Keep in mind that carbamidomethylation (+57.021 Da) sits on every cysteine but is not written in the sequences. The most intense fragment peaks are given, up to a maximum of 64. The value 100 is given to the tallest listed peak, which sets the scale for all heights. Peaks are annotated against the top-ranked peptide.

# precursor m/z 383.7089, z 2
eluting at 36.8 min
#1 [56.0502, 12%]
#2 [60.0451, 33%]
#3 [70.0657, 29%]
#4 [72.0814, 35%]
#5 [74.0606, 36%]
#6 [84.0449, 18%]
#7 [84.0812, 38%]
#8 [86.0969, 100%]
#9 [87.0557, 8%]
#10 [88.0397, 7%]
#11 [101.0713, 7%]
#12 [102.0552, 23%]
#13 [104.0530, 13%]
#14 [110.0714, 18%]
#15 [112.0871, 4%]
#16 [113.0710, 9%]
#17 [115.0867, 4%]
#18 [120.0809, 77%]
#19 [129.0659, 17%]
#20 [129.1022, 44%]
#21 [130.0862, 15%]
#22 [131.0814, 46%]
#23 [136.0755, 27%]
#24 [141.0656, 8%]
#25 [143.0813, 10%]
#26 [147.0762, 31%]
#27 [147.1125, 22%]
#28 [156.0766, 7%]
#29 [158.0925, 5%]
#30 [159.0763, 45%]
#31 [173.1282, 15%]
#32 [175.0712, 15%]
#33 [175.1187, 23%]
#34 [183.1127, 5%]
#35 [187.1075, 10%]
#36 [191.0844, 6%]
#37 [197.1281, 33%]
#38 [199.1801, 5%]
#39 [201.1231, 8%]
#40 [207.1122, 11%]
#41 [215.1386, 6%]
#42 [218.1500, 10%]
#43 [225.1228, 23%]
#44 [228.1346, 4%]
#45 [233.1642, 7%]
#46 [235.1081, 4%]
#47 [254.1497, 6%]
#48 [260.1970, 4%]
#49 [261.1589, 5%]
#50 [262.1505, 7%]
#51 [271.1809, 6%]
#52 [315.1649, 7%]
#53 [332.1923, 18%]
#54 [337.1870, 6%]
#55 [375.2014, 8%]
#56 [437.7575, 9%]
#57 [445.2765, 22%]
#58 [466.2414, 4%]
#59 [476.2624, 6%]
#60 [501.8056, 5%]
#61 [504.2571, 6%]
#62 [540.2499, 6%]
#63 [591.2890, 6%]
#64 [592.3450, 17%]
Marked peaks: 147.11 is y1, 218.15 is y2, 332.19 is y3, 445.28 is y4, 592.35 is y5, 175.07 is b2, 129.10 is y1-H2O, 130.09 is y1-NH3, 201.12 is y2-NH3, 315.16 is y3-NH3, 60.05 is a1, 147.08 is a2, 375.20 is FLN internal, 84.08 is Imm-K-NH3, 86.10 is Imm-L/I, 87.06 is Imm-N, 120.08 is Imm-F
Peptide call: SSFLNAK [0.99]
PTMs: none; Chemical formula: C34H55N9O11; Intensity explained: 44%; Bond coverage: 5 of 6; From protein: Rap guanine nucleotide exchange factor 2 (Rapgef2, Q8CHG7); Measured neutral mass: 765.403 Da; Order not fixed by the main ion series: none

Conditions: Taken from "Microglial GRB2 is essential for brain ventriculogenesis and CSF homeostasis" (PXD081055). The material is from Mus musculus. Experimental condition: material: whole brain; genotype: wild type (Grb2 fl/fl control). Enzyme: trypsin. Fragment spectra were generated by HCD and measured on Q Exactive Plus.